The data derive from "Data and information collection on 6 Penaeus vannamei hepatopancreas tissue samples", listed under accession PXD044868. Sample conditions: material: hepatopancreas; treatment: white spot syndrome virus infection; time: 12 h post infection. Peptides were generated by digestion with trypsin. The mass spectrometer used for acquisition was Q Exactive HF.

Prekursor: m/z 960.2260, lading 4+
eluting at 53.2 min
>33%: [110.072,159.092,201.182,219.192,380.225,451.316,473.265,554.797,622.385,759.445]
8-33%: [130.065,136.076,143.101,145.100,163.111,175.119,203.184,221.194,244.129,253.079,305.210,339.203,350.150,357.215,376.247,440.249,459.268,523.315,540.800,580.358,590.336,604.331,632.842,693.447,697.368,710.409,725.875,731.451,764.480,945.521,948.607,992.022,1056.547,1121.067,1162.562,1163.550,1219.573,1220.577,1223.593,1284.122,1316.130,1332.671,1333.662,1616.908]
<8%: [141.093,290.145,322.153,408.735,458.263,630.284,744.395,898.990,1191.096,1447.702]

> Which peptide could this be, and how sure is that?
- (itraq8)-AFVHWYVGEGM(ox)EEGEFTEAREDLAALEK(itraq8), 0.99

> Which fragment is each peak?
380.225 (b4^2), 473.265 (b5^2), 554.797 (b6^2), 622.385 (b3), 159.092 (Imm-W), 110.072 (Imm-H), 759.445 (b4), 451.316 (y1), 523.315 (b2), 604.331 (b7^2), 992.022 (y15^2), 136.076 (Imm-Y), 376.247 (b1), 1284.122 (y21-CH4SO^2), 305.210 (intact tag), 580.358 (y2), 632.842 (b8^2), 697.368 (b9^2), 1316.130 (y21^2), 725.875 (b10^2), 948.607 (y6), 1056.547 (y16^2), 693.447 (y3), 710.409 (y10^2), 350.150 (internal WY), 1121.067 (y17^2), 945.521 (b5), 764.480 (y4), 731.451 (a4), 898.990 (y13^2), 322.153 (internal WY-CO)

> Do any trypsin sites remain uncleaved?
1: after R20.